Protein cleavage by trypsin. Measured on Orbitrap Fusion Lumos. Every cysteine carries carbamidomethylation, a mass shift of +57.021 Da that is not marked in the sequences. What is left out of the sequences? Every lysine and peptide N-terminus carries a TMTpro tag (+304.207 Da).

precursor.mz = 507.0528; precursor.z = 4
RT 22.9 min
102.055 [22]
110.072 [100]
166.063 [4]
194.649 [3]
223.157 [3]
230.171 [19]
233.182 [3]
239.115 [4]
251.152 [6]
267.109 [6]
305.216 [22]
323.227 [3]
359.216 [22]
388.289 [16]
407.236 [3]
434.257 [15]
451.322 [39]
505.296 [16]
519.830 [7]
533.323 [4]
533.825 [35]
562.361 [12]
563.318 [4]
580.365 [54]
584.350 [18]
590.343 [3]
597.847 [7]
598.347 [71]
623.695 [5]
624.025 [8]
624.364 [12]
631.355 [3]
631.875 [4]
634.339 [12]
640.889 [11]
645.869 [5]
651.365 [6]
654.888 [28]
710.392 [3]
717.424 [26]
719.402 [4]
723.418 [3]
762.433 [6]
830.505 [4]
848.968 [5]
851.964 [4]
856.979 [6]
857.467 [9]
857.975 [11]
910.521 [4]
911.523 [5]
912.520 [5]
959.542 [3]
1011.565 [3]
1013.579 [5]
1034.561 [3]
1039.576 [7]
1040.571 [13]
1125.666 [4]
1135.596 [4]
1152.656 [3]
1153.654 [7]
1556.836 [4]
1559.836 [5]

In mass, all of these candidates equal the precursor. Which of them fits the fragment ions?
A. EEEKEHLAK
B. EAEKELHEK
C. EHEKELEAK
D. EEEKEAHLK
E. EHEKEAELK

EAEKELHEK, candidate B. The number of matched b and y ions is 2 for A, 12 for B, 3 for C, 2 for D and 3 for E.

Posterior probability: 99%
Annotation: 110.072 (immonium H); 598.347 (b5++); 580.365 (y2); 451.322 (y1); 533.825 (b4++); 654.888 (b6++); 717.424 (y3); 102.055 (immonium E); 305.216 (cleaved tag); 359.216 (y3++); 505.296 (b2); 434.257 (b1); 634.339 (b3); 267.109 (internal HE); 762.433 (internal AEKE); 251.152 (internal LH); 239.115 (internal HE-CO); 830.505 (y4); 723.418 (b7++); 223.157 (internal LH-CO)